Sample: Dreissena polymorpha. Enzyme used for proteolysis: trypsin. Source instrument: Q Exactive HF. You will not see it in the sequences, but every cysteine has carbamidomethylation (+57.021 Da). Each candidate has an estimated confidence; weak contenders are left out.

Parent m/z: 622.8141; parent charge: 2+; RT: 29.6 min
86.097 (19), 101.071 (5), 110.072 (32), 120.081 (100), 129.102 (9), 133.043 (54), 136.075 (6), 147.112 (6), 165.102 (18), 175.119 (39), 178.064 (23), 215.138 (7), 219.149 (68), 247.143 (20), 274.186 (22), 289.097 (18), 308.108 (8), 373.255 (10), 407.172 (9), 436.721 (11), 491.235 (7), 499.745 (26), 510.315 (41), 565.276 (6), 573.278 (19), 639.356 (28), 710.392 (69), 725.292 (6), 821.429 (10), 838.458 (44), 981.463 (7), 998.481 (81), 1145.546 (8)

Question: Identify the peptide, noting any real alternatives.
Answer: VFCQAEHVVR
Match confidence: very strong, 99%

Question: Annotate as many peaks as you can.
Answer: 120.08 [imm(F)], 998.48 [y8], 710.39 [y6], 219.15 [a2], 133.04 [imm(C(cam))], 838.46 [y7], 510.32 [y4], 175.12 [y1], 110.07 [imm(H)], 639.36 [y5], 499.75 [y8²⁺], 274.19 [y2], 247.14 [b2], 573.28 [y9²⁺], 289.10 [internal CQ], 373.26 [y3], 821.43 [y7-NH3], 407.17 [b3], 1145.55 [y9], 308.11 [internal FC], 981.46 [y8-NH3], 491.24 [y8-NH3²⁺], 101.07 [imm(Q)]

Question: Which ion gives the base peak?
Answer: The peak at m/z 120.081 is imm(F): the immonium ion of phenylalanine.

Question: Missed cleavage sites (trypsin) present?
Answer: None were missed.